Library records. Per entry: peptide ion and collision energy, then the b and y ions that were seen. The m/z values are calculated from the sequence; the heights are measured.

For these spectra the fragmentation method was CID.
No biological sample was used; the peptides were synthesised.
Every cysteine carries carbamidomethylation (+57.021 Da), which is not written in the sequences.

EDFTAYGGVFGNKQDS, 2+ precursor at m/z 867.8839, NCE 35
349.135/5 (y3)
392.145/3 (b3)
476.230/3 (y9++)
477.230/12 (y4)
493.193/4 (b4)
504.741/1 (y10++)
564.230/12 (b5)
586.273/3 (y11++)
591.273/8 (y5)
621.791/10 (y12++)
648.295/46 (y6)
672.315/10 (y13++)
693.820/10 (b13++)
727.293/22 (b6)
745.849/16 (y14++)
757.849/30 (b14++)
784.315/8 (b7)
795.363/70 (y7)
803.363/7 (y15++)
815.363/100 (b15++)
841.336/20 (b8)
894.432/9 (y8)
940.405/24 (b9)
951.453/23 (y9)
1008.474/74 (y10)
1087.473/20 (b10)
1144.495/6 (b11)
1171.538/50 (y11)
1242.575/18 (y12)
1258.537/7 (b12)
1343.623/6 (y13)
1386.632/11 (b13)
1490.691/1 (y14)
1514.691/2 (b14)

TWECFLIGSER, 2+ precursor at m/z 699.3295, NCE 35
288.134/26 (b2)
304.162/3 (y2)
391.194/17 (y3)
417.177/10 (b3)
448.215/100 (y4)
555.766/3 (y9++)
561.299/37 (y5)
577.208/7 (b4)
648.806/5 (y10++)
674.383/21 (y6)
724.276/6 (b5)
821.452/21 (y7)
837.360/22 (b6)
950.444/48 (b7)
981.482/40 (y8)
1007.466/12 (b8)
1094.498/4 (b9)
1110.525/81 (y9)
1223.540/2 (b10)

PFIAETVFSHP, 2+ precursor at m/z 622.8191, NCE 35
245.128/40 (b2)
253.130/3 (y2)
340.162/5 (y3)
358.213/24 (b3)
429.250/13 (b4)
487.230/27 (y4)
558.292/19 (b5)
565.287/100 (b10++)
574.293/13 (y10++)
586.298/15 (y5)
659.340/7 (b6)
687.346/30 (y6)
758.408/6 (b7)
816.389/37 (y7)
887.426/78 (y8)
905.477/5 (b8)
992.509/7 (b9)
1000.510/66 (y9)
1129.568/10 (b10)
1147.578/7 (y10)

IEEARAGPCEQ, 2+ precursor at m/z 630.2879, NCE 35
243.134/31 (b2)
276.119/7 (y2)
372.177/13 (b3)
436.150/6 (y3)
443.214/12 (b4)
444.703/1 (y8++)
492.732/13 (b9++)
509.225/22 (y9++)
533.202/84 (y4)
557.253/93 (b10++)
573.746/28 (y10++)
590.224/42 (y5)
599.315/98 (b5)
661.261/48 (y6)
670.352/43 (b6)
727.373/100 (b7)
817.362/28 (y7)
824.426/4 (b8)
888.399/33 (y8)
984.457/34 (b9)
1017.442/81 (y9)
1113.499/54 (b10)
1146.484/4 (y10)

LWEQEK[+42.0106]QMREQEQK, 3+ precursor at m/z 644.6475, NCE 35
300.171/10 (b2)
331.161/3 (y5++)
429.213/2 (b3)
474.732/1 (y7++)
538.761/2 (y8++)
623.814/5 (y9++)
636.314/1 (b9++)
688.335/7 (y10++)
752.365/10 (y11++)
817.416/100 (y6)
829.386/1 (b12++)
893.415/1 (b13++)
909.926/11 (y13++)

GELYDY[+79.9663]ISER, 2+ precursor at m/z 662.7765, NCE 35
300.155/27 (b3)
304.162/11 (y2)
374.157/2 (y5++)
391.194/28 (y3)
431.671/2 (y6++)
463.219/13 (b4)
504.278/26 (y4)
513.202/32 (y7++)
569.744/100 (y8++)
578.246/17 (b5)
634.266/38 (y9++)
747.307/34 (y5)
821.275/9 (b6)
862.334/83 (y6)
934.359/17 (b7)
1021.391/10 (b8)
1025.398/96 (y7)
1138.482/8 (y8)
1150.434/7 (b9)

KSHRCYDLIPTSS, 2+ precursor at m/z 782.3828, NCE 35
391.182/50 (y4)
504.266/4 (y5)
509.294/1 (b4)
530.753/2 (b8++)
587.295/16 (b9++)
617.350/2 (y6)
635.822/4 (b10++)
674.819/3 (y11++)
686.346/10 (b11++)
718.335/5 (y12++)
729.862/21 (b12++)
832.388/2 (b6)
947.415/12 (b7)
1060.499/7 (b8)
1173.583/100 (b9)

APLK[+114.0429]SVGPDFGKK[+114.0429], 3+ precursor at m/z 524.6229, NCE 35
169.097/5 (b2)
195.129/1 (y2++)
261.156/6 (y1)
262.663/2 (b4++)
282.181/6 (b3)
297.174/6 (y4++)
355.713/5 (b6++)
384.224/4 (b7++)
389.251/7 (y2)
403.214/100 (y6++)
431.725/88 (y7++)
432.751/15 (b8++)
446.272/37 (y3)
481.259/19 (y8++)
490.264/30 (b9++)
524.319/3 (b4)
563.798/12 (b10++)
592.309/1 (b11++)
593.341/38 (y4)
611.351/6 (b5)
645.844/40 (y10++)
656.356/13 (b12++)
702.386/52 (y11++)
708.367/24 (y5)
710.420/36 (b6)
750.912/8 (y12++)
767.441/35 (b7)
805.420/15 (y6)
862.442/10 (y7)
864.494/2 (b8)
979.521/4 (b9)

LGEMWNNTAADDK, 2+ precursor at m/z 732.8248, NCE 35
262.140/22 (y2)
300.155/20 (b3)
310.648/2 (y6++)
367.669/1 (y7++)
377.167/27 (y3)
424.691/2 (y8++)
431.196/22 (b4)
448.204/23 (y4)
517.731/3 (y9++)
519.241/21 (y5)
583.251/16 (y10++)
617.275/20 (b5)
620.289/27 (y6)
647.772/14 (y11++)
676.283/20 (y12++)
845.361/5 (b7)
848.374/77 (y8)
946.409/7 (b8)
1017.446/16 (b9)
1034.454/100 (y9)
1088.483/14 (b10)
1165.494/33 (y10)
1203.510/30 (b11)
1318.537/12 (b12)
1351.558/3 (y12)

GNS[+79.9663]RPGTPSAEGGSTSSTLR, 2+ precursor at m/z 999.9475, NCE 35
389.251/3 (y3)
476.283/4 (y4)
495.171/13 (b4)
563.315/5 (y5)
576.778/2 (y12++)
596.243/3 (b12++)
624.754/2 (b13++)
625.305/4 (y13++)
664.362/4 (y6)
668.270/1 (b14++)
704.339/2 (y15++)
718.794/2 (b15++)
750.293/9 (b7)
751.394/6 (y7)
752.866/4 (y16++)
762.310/1 (b16++)
805.826/3 (b17++)
808.416/10 (y8)
830.916/98 (y17++)
847.346/10 (b8)
856.350/13 (b18++)
865.437/100 (y9)
912.892/5 (b19++)
914.415/37 (y18++)
934.378/3 (b9)
971.437/7 (y19++)
1005.415/1 (b10)
1065.517/6 (y11)
1134.458/26 (b11)
1152.549/2 (y12)
1191.479/3 (b12)
1248.500/3 (b13)
1249.602/38 (y13)
1350.650/3 (y14)
1407.671/5 (y15)
1504.724/50 (y16)
1824.776/5 (b19)

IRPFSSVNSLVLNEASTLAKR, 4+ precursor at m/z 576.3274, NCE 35
270.192/3 (b2)
344.692/2 (b6++)
373.730/2 (y7++)
394.227/9 (b7++)
438.251/1 (y8++)
438.930/3 (y12+++)
451.248/14 (b8++)
467.940/3 (y13+++)
487.335/4 (y4)
494.764/22 (b9++)
505.954/17 (y14+++)
514.314/2 (b4)
538.977/6 (y15+++)
551.306/62 (b10++)
567.988/37 (y16+++)
601.346/100 (b5)
657.891/34 (y12++)
675.415/2 (y6)
678.372/4 (y19+++)
688.378/11 (b6)
701.407/22 (y13++)
710.064/1 (b20+++)
714.404/2 (b13++)
730.406/16 (y20+++)
746.452/1 (y7)
758.428/71 (y14++)
778.925/3 (b14++)
787.446/13 (b7)
807.962/3 (y15++)
814.444/3 (b15++)
851.478/1 (y16++)
901.489/3 (b8)